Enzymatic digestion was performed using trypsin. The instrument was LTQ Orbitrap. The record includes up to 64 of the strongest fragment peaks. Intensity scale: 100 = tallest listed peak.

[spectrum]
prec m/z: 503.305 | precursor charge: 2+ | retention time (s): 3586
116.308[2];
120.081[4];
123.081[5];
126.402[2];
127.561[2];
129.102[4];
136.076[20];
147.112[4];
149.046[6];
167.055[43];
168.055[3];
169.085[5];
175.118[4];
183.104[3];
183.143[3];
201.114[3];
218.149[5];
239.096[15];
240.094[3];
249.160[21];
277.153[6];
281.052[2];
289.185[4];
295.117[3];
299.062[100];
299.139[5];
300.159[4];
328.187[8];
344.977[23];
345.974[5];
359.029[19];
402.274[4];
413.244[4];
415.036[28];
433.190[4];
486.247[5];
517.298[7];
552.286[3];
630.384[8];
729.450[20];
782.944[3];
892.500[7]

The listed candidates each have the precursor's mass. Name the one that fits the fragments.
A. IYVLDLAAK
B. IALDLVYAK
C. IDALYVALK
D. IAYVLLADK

Option A, IYVLDLAAK.

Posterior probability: 99%
Peak assignments:
249.16: a_2
729.45: y_7
136.08: imm. Y
630.38: y_6
328.19: VLD internal
892.50: y_8
517.30: y_5
277.15: b_2
218.15: y_2
289.19: y_3
402.27: y_4
129.10: y_1-H2O
147.11: y_1